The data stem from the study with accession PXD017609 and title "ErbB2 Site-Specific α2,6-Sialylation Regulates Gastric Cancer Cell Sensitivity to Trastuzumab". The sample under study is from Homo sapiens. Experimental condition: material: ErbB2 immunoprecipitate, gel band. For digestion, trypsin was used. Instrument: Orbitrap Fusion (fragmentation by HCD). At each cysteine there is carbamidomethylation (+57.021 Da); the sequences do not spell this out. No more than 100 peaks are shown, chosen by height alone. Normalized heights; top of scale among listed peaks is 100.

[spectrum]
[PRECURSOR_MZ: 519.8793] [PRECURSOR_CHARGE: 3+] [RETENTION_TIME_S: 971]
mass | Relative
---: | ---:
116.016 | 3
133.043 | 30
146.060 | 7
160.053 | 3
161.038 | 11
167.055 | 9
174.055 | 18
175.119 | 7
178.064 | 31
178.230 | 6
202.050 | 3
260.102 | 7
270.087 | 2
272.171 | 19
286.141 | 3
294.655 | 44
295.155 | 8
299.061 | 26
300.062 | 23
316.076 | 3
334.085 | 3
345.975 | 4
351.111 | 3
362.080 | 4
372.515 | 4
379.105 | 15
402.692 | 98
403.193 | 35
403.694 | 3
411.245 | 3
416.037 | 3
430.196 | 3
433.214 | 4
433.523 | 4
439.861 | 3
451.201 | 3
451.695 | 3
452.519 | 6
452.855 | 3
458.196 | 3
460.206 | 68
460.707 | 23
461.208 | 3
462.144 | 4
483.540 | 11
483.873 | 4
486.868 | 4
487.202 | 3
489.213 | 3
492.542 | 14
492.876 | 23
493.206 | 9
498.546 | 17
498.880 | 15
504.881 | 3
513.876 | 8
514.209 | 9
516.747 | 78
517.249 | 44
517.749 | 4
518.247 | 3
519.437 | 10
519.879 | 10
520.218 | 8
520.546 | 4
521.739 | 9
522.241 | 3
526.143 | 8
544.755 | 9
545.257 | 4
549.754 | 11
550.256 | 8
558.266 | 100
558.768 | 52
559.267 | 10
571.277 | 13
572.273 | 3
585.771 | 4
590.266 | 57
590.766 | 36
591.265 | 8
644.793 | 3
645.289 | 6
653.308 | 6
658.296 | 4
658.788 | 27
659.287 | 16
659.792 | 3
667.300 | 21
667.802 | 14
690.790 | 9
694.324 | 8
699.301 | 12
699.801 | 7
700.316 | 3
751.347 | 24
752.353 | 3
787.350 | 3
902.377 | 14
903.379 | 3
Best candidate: CW(diox)M(ox)IDSECRPR, 0.90
Modified residues: dioxidation on W2 and oxidation on M3
Monoisotopic mass: 1556.6170 Da
Precursor error: -0.6 ppm
Share of listed intensity explained: 68%
Bonds covered: 8 of 10
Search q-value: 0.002
Taxon: Homo sapiens
Residues whose order the peaks leave open: S6-E7, C8-R9
Peak identities: 133.043 = a1 | 175.119 = y1 | 272.171 = y2 | 286.141 = y4-NH3++ | 294.655 = y4++ | 295.155 = y4++ 13C | 351.111 = a2 | 379.105 = b2 | 402.692 = y6++ | 403.193 = y6++ 13C | 403.694 = y6++ 13C2 | 411.245 = y3-NH3 | 451.201 = y7-H2O++ | 451.695 = y7-NH3++ | 460.206 = y7++ | 460.707 = y7++ 13C | 461.208 = y7++ 13C2 | 462.144 = b3-CH4SO | 498.546 = parent-CH4SO+++ | 498.880 = parent-CH4SO+++ 13C | 513.876 = parent-H2O+++ | 514.209 = parent-H2O+++ 13C | 516.747 = y8++ | 517.249 = y8++ 13C | 517.749 = y8++ 13C2 | 518.247 = y8++ 13C3 | 519.879 = parent+++ | 520.218 = parent+++ 13C | 526.143 = b3 | 558.266 = y9-CH4SO++ | 558.768 = y9-CH4SO++ 13C | 559.267 = y9-CH4SO++ 13C2 | 571.277 = y4-NH3 | 590.266 = y9++ | 590.766 = y9++ 13C | 591.265 = y9++ 13C2 | 667.300 = y10-CH4SO++ | 667.802 = y10-CH4SO++ 13C | 690.790 = y10-NH3++ | 699.301 = y10++ | 699.801 = y10++ 13C | 700.316 = y5-NH3 | 787.350 = y6-NH3 | 902.377 = y7-NH3 | 903.379 = y7-NH3 13C